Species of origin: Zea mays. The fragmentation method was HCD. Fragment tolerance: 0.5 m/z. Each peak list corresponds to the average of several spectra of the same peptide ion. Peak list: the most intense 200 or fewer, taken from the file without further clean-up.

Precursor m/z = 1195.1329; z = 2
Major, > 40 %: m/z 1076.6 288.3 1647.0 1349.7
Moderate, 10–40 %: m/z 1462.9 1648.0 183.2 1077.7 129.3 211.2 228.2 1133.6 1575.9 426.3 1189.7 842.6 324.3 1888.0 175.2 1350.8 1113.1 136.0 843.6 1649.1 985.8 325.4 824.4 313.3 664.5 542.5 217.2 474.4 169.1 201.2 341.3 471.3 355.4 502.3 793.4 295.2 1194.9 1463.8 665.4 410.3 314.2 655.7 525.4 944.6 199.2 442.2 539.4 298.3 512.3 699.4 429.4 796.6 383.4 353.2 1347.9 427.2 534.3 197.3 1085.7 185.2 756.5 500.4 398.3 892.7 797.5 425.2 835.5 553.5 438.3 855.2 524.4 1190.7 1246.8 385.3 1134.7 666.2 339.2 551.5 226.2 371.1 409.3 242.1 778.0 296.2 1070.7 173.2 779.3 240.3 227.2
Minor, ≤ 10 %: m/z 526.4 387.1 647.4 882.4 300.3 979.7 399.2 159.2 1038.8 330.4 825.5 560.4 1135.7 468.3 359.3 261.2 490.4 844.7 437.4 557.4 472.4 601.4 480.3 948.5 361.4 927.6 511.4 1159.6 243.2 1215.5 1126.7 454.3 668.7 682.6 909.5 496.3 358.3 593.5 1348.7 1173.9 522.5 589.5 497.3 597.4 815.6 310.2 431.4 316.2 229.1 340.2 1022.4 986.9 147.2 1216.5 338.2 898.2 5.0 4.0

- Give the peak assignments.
  y_1 +R = 175.2; y_2 +I = 288.3; y_5 +YVD = 665.4; y_6 +Q = 793.4; y_7 +V = 892.7; y_8 +S = 979.7; y_9 +P = 1076.6; y_10 +L = 1189.7; y_11 +C(cam) = 1349.7; y_12 +L = 1462.9; y_13 +L = 1575.9; b_2 +LS = 201.2; b_4 +GP = 355.4; b_9 = 927.6; y_3-H2O = 385.3; y_5-H2O = 647.4; b_2-H2O = 183.2; b_3-H2O = 240.3; b_9-H2O = 909.5; a_2 = 173.2; a_5 = 474.4; b_5 or y_4 = 502.3; b_17 or y_16 = 1888.0; y_9+i = 1077.7; y_10+i = 1190.7; y_11+i = 1350.8; y_12+i = 1463.8

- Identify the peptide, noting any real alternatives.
  LSGPFPSQLLC(cam)LPSVQYVDIR
Chance of being right: 0.99

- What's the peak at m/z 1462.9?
  You are looking at y_12 at m/z 1462.9, which corresponds to the last 12 residues (LCLPSVQYVDIR), charge 1+.

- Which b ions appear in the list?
  b2, b4 and b9.

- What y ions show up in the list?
  y1, y2, y5, y6, y7, y8, y9, y10, y11, y12 and y13.